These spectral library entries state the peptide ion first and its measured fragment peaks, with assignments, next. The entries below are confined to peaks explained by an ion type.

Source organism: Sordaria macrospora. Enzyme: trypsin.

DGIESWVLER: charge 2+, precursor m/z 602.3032
86.097/100 [L/I immonium]  88.040/1 [a1]  143.118/4 [int GI-CO]  145.061/1 [a2]
171.113/3 [int GI]  173.056/6 [b2]  175.119/16 [y1]  215.139/4 [int IE-CO]
243.133/5 [int IE]  258.144/13 [a3]  274.117/2 [int SW]  286.139/16 [b3]
300.154/2 [int GIE]  304.161/9 [y2]  373.186/2 [int SWV]  385.150/3 [int ESW-H2O]
400.217/2 [y3-NH3]  403.158/2 [int ESW]  415.181/3 [b4]  417.245/21 [y3]
499.283/1 [y4-NH3]  502.220/2 [b5]  516.315/25 [y4]  685.364/2 [y5-NH3]
702.393/31 [y5]  771.411/2 [y6-H2O]  789.423/79 [y6]  900.453/19 [b8]
918.467/98 [y7]
Estimated probability: 0.99

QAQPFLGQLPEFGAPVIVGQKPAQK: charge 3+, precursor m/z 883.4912
183.076/3 [b2-NH3]  186.087/7 [int GQ]  197.128/10 [int PV]  200.103/7 [b2]
217.133/11 [int PF-CO]  227.102/11 [int PE]  245.129/14 [int PF]  297.155/3 [int AQP]
299.170/8 [int LGQ]  310.150/9 [b3-H2O]  310.213/3 [int PVI]  311.135/12 [b3-NH3]
328.161/35 [b3]  358.213/5 [int PFL]  374.170/5 [int PEF]  408.186/3 [b4-NH3]
431.192/7 [int PEFG]  443.261/35 [y4]  502.226/5 [int PEFGA]  543.291/13 [int PFLGQ]
555.256/10 [b5-NH3]  571.354/4 [y5]  656.373/17 [int PFLGQL]  668.334/3 [b6-NH3]
685.365/3 [b6]  756.439/35 [y7]  855.507/21 [y8]  983.529/16 [b9]
1161.153/5 [y22²⁺]  1164.706/100 [y11]  1467.733/7 [b14-NH3]  1665.928/100 [y16]
1779.002/9 [y17]
Estimated probability: 0.99

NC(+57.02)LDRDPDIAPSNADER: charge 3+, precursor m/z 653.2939
157.097/3 [int PS-CO]  175.119/6 [y1]  185.092/2 [int PS]  213.087/5 [int DP]
275.080/8 [b2]  304.161/24 [y2]  388.165/1 [b3]  394.681/16 [y7²⁺]
430.199/4 [y8²⁺]  484.216/2 [int DRDP]  485.198/5 [int PSNAD]  490.225/1 [y4]
493.704/11 [b8²⁺]  500.243/1 [int LDRD]  585.766/1 [b10²⁺]  604.269/9 [y5]
659.287/1 [b5]  691.301/21 [y6]  757.291/1 [b6-NH3]  770.339/4 [b14²⁺]
771.328/4 [y7-NH3]  774.320/9 [b6]  788.352/100 [y7]  842.402/8 [y15²⁺]
859.391/13 [y8]  969.377/8 [b8-NH3]  972.469/4 [y9]  986.399/65 [b8]
1099.490/10 [b9]  1153.489/3 [b10-NH3]  1170.515/27 [b10]  1184.548/1 [y11]
Estimated probability: 0.99

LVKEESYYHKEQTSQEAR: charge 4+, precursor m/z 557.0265
158.092/3 [y1-NH3]  175.119/22 [y1]  185.165/100 [a2]  213.159/20 [b2]
228.171/3 [int VK]  229.130/4 [y2-NH3]  240.134/10 [int KE-H2O]  246.156/58 [y2]
258.147/3 [int KE]  266.162/8 [int HK]  301.129/9 [int YH]  375.198/34 [y3]
387.189/2 [int KEE]  474.217/3 [int KEES]  485.247/7 [y4-H2O]  486.232/17 [y4-NH3]
503.257/66 [y4]  573.269/2 [y5-NH3]  582.310/3 [b5-NH3]  590.288/57 [y5]
686.364/5 [b6]  691.341/29 [y6]  819.397/23 [y7]  849.424/5 [b7]
878.406/3 [y14²⁺]  930.428/7 [y8-H2O]  931.418/4 [y8-NH3]  933.923/3 [y15-H2O²⁺]
942.918/8 [y15²⁺]  948.439/55 [y8]  1076.529/46 [y9]  1213.579/26 [y10]
1626.751/9 [y13]
Estimated probability: 0.99